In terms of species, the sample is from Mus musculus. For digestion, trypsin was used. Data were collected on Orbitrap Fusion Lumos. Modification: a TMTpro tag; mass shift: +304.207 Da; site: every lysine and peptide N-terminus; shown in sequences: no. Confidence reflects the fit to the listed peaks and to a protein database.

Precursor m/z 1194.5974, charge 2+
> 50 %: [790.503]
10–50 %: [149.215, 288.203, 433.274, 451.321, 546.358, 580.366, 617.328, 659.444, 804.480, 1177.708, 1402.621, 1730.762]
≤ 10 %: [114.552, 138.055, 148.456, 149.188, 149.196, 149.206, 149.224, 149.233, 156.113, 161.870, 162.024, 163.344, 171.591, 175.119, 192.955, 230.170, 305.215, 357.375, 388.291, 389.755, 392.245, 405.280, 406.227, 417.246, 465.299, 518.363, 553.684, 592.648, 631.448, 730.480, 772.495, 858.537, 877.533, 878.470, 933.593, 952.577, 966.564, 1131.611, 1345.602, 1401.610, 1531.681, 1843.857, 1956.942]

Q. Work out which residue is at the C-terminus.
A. Arginine (R)

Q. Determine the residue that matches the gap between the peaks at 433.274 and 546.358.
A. Here the gap is 113.084, a match for leucine or isoleucine (L/I) with its residue mass of 113.084.

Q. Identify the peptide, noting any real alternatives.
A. QLLAQEGPEQEEDAEELR [0.99]

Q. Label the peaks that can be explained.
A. 433.274 is b1; 617.328 is y5; 546.358 is b2; 659.444 is b3; 288.203 is y2; 305.215 is whole tag; 730.480 is b4; 175.119 is y1; 1401.610 is y12; 858.537 is b5; 631.448 is a3; 417.246 is y3; 405.280 is a1; 518.363 is a2

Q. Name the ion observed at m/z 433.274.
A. Ion b1 is the peak at m/z 433.274: the first residue (Q), charge 1+.

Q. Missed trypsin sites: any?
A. No.

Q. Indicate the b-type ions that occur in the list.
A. b1, b2, b3, b4 and b5.

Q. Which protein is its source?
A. Rho guanine nucleotide exchange factor 11 (Arhgef11, Q68FM7), residues 1173 to 1190.